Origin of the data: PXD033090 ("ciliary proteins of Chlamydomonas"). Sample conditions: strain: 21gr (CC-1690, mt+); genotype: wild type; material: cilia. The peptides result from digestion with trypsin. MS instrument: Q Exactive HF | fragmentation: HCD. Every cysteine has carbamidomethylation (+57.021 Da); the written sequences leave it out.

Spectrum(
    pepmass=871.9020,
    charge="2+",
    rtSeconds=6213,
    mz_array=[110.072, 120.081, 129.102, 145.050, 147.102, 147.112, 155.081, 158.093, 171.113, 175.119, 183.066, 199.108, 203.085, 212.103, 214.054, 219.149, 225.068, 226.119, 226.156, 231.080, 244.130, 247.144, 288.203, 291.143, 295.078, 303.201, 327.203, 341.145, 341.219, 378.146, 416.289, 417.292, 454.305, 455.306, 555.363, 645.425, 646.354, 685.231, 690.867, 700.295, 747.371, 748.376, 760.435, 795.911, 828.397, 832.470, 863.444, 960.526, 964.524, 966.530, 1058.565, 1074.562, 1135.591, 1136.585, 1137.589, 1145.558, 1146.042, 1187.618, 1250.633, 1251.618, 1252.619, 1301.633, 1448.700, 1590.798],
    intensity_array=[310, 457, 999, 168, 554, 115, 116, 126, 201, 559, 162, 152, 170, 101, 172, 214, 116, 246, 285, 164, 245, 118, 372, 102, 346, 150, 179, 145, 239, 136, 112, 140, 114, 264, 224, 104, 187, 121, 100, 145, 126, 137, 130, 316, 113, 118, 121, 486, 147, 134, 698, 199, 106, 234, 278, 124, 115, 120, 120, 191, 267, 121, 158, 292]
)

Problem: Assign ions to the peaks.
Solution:
  120.081 Imm-F
  158.093 y1-NH3
  175.119 y1
  231.080 b2-CH4SO
  288.203 y2
  295.078 b2
  341.145 int(NEP)
  378.146 b3-CH4SO
  555.363 y5
  685.231 b5
  832.470 y7
  1058.565 y9
  1187.618 y10
  1301.633 y11
  1448.700 y12

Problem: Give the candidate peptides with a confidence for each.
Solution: {"M[Oxidation]M[Oxidation]FNEPENYGPLIR": 0.99}

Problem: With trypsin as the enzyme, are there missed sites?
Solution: It has none.

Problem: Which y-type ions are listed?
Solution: y1, y2, y5, y7, y9, y10, y11 and y12.

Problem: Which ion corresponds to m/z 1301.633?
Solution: m/z 1301.633: y11, the last 11 residues (NEPENYGPLIR), charge 1+.